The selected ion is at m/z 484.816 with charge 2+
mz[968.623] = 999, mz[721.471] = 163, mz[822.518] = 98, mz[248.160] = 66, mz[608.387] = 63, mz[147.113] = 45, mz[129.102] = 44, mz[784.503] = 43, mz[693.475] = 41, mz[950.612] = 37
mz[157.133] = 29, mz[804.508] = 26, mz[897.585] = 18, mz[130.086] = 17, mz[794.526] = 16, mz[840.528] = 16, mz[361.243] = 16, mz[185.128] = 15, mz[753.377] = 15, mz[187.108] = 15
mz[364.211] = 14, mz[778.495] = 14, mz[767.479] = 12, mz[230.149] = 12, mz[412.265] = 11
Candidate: ALARPVLTK
Estimated confidence: 99%
Formula: C44H81N13O11
Monoisotopic mass: 967.6179 Da
Intensity explained: 94%
Protein match: Chromatin target of PRMT1 protein (CHTOP, Q9Y3Y2)
Residues: 205-213
Protein's organism: Homo sapiens
Measured neutral mass: 967.617 Da
Annotated peaks:
129.102: y(1)-H2O
130.086: y(1)-NH3
147.113: y(1)
157.133: a(2)
185.128: b(2)
230.149: y(2)-H2O
248.160: y(2)
361.243: y(3)
412.265: b(4)
608.387: b(6)
693.475: a(7)
721.471: b(7)
767.479: y(7)-NH3
784.503: y(7)
794.526: a(8)
804.508: b(8)-H2O
822.518: b(8)
897.585: y(8)
968.623: p

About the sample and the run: Sample source (organism): Homo sapiens. Detergent lysis, W6/32 anti-HLA class I immunoprecipitation, acid elution, reversed-phase prefractionation pooled into two fractions (odd/even), nano-UPLC-MS/MS on Orbitrap Fusion Lumos, unspecific cleavage, label-free. The sample: strain: Jurkat; material: cells; health: T-cell acute lymphoblastic leukemia; treatment: lysis with sodium deoxycholate; dose: 0.25% (w/v); extract: HLA class I immunoprecipitation (W6/32); fraction: pooled even fractions. Measurement was carried out with no protease digestion. Instrument of acquisition: Orbitrap Fusion Lumos.